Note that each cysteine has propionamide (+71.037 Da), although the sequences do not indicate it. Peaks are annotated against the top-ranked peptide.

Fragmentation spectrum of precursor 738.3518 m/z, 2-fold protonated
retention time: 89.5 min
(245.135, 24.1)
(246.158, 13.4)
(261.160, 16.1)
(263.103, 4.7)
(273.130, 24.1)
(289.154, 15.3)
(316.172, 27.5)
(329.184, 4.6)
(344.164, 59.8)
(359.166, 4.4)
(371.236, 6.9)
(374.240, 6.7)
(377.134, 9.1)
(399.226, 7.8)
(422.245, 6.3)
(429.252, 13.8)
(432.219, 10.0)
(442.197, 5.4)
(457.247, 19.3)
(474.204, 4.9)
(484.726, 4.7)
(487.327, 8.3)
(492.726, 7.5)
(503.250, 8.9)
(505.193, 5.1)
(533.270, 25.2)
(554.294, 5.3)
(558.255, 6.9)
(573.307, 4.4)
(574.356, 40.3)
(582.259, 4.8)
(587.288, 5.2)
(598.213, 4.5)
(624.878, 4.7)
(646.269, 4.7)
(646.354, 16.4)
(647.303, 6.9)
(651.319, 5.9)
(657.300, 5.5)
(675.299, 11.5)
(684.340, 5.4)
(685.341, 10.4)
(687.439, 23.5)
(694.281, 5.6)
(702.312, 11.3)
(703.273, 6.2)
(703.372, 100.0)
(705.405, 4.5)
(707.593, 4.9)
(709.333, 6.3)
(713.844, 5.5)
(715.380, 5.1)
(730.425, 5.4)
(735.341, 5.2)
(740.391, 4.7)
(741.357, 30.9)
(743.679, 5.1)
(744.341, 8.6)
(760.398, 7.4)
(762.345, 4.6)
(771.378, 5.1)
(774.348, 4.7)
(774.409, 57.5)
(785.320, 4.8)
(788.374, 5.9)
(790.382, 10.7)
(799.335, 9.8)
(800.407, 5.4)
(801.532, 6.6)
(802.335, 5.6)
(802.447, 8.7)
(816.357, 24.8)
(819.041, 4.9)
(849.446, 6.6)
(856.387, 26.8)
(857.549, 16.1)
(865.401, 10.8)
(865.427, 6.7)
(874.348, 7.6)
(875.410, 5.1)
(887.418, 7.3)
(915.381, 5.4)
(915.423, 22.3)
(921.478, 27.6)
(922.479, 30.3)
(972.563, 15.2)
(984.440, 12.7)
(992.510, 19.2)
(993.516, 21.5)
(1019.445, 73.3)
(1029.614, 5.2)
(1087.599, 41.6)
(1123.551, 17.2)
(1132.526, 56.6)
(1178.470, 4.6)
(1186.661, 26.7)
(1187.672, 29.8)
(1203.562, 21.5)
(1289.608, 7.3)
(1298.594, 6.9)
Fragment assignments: y9 1019.445; b3 344.164; y10 1132.526; y7 741.357; a3 316.172; y8 856.387; a2 245.135; b2 273.130; y11 1203.562; b4 457.247; a4 429.252; y10-NH3++ 558.255; y4 422.245; y6 684.340; b6 735.341; b7-H2O 774.348
Candidate: [Formyl]-MLAIYDGFDGFAK, probability 85%
PTMs: formylation on the N-terminus
Formula: C69H98N14O20S
Monoisotopic mass: 1474.6803 Da
Explained intensity: 29%
Observed mass: 1474.689 Da
Order taken from the database: M1-L2, F8-D9, G10-K13

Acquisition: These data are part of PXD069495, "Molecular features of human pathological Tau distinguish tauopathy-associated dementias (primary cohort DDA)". Source species: Homo sapiens. The sample: material: cerebral cortex; clinical group: chronic traumatic encephalopathy; extract: sarkosyl-insoluble fraction. Enzymatic digestion was performed using trypsin. The instrument in this experiment was timsTOF Pro.